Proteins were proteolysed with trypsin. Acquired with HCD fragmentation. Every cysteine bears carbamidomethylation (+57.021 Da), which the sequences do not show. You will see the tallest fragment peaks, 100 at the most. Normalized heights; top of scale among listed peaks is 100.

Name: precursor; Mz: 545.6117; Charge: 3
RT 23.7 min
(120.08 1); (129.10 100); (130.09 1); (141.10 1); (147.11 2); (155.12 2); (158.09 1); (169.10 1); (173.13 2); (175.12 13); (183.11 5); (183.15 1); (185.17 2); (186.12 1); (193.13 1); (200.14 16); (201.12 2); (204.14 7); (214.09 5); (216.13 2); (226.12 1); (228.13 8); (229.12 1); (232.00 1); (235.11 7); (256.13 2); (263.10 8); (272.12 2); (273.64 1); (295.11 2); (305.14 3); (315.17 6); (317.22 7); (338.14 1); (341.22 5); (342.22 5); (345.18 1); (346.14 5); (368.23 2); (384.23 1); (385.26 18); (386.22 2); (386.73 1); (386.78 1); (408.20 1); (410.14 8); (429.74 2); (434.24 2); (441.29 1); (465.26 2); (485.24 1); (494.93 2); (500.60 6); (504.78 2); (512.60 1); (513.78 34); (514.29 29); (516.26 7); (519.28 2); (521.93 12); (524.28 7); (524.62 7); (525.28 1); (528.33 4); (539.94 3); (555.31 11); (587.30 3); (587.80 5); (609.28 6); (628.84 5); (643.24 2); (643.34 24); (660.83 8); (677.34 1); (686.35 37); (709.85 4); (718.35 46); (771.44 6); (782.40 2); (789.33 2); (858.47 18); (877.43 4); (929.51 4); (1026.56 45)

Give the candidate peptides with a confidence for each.
AKDFM[Oxidation]PASKEEPIR [99%]

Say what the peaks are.
120.08 = F immonium, 141.10 = PA-CO internal, 158.09 = y1-NH3, 169.10 = PA internal, 175.12 = y1, 183.11 = b2-NH3, 193.13 = y3++, 200.14 = b2, 216.13 = SK internal, 235.11 = DF-CO internal, 256.13 = PAS internal, 263.10 = DF internal, 295.11 = FM[Oxidation] internal, 305.14 = b5++, 315.17 = b3, 368.23 = y3-NH3, 384.23 = PASK internal, 385.26 = y3, 386.22 = y6++, 410.14 = DFM[Oxidation] internal, 429.74 = y7++, 465.26 = y8++, 504.78 = y9-H2O++, 513.78 = y9++, 514.29 = y4, 521.93 = y13+++, 524.28 = precursor-CH4SO+++, 524.62 = precursor-CH4SO+++ isotope, 539.94 = precursor-NH3+++, 555.31 = y10-CH4SO++, 587.30 = y10++, 609.28 = b5, 628.84 = y11-CH4SO++, 643.34 = y5, 660.83 = y11++, 686.35 = y12-CH4SO++, 709.85 = y12-NH3++, 718.35 = y12++, 771.44 = y6, 782.40 = y13++, 858.47 = y7, 929.51 = y8, 1026.56 = y9